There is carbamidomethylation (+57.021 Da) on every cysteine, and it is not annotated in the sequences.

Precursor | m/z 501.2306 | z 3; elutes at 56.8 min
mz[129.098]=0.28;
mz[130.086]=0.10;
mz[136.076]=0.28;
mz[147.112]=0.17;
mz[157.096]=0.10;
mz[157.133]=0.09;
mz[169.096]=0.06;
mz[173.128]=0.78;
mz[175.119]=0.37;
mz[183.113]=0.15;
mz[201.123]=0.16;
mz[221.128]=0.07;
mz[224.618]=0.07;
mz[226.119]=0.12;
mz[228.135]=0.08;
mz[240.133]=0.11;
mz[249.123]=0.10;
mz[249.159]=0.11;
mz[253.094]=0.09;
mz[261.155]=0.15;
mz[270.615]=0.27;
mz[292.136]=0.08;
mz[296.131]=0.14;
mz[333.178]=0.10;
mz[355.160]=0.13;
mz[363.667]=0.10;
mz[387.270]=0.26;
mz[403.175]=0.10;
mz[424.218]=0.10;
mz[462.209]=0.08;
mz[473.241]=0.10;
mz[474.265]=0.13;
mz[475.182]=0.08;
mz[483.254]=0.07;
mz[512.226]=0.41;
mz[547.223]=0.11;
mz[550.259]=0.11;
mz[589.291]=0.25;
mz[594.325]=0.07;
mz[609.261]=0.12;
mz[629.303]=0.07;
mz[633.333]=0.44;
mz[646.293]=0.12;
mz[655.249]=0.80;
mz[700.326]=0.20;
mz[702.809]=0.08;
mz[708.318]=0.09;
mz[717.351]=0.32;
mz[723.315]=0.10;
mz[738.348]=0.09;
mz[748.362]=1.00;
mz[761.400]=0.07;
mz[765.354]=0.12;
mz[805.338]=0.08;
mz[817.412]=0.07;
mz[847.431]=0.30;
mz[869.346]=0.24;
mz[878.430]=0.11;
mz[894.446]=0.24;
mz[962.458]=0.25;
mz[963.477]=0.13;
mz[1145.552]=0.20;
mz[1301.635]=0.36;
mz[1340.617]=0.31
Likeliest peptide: PM(ox)TGHDVDMDLVR
Est. probability: 0.99
Not ruled out: -
PTMs: oxidation on M2 | Molecular formula: C61H100N18O22S2 | Mass error: -0.1 ppm | Matched intensity: 39%
Assignments: 175.119 -> y1; 270.615 -> b5^2; 387.270 -> y3; 424.218 -> y7^2; 475.182 -> internal DMDL; 550.259 -> y9^2; 629.303 -> y11^2; 633.333 -> y5; 655.249 -> b6; 702.809 -> y12^2; 748.362 -> y6; 847.431 -> y7; 869.346 -> b8; 962.458 -> y8; 1340.617 -> y12-64

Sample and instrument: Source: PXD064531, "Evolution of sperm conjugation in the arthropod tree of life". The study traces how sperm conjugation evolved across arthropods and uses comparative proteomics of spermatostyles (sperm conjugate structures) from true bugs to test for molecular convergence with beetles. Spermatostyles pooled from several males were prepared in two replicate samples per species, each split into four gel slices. Sample conditions: organism: Cuerna striata; material: spermatostyles (pooled from several males); extract: SDS-PAGE gel slice, in-gel tryptic digest; fraction: gel slice 3. The protease used was trypsin. The peptides were measured on Orbitrap Fusion Lumos.